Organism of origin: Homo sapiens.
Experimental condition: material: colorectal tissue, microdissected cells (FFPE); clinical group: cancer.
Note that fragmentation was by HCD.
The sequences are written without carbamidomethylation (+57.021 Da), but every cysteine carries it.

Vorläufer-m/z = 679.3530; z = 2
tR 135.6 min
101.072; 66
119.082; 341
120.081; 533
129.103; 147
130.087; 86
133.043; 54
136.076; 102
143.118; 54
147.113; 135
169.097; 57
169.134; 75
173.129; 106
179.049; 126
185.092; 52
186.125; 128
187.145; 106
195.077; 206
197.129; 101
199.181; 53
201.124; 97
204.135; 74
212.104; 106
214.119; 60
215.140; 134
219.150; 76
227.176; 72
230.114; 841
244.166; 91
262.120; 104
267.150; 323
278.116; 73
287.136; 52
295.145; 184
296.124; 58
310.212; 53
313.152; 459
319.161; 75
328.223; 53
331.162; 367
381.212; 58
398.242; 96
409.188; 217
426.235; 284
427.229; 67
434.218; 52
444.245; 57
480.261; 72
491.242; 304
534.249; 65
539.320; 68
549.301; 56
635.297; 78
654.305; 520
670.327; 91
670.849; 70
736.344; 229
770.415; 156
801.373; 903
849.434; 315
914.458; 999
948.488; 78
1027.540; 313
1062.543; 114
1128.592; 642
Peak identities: 179.049 is y1; 278.116 is y2; 434.218 is y3; 491.242 is y4; 654.305 is y5; 801.373 is y6; 914.458 is y7; 1027.540 is y8; 1128.592 is y9; 230.114 is b2; 331.162 is b3; 444.245 is b4; 212.104 is b2-H2O; 313.152 is b3-H2O; 426.235 is b4-H2O; 539.320 is b5-H2O; 187.145 is internal-TI-CO; 197.129 is internal-TI-H2O; 199.181 is internal-IL-CO; 215.140 is internal-TI; 227.176 is internal-IL; 310.212 is internal-TIL-H2O; 328.223 is internal-TIL; 101.072 is immonium Q; 120.081 is immonium F; 133.043 is immonium C(cam); 136.076 is immonium Y
Peptide: TQTILFYGRVC - very high, 99%
Theoretical neutral mass: 1356.6860 Da; Precursor error: +4.0 ppm; Matched intensity: 63%; Protein match: Serpin B12 (SERPINB12, Q96P63); Location: 393-403; Protein's organism: Homo sapiens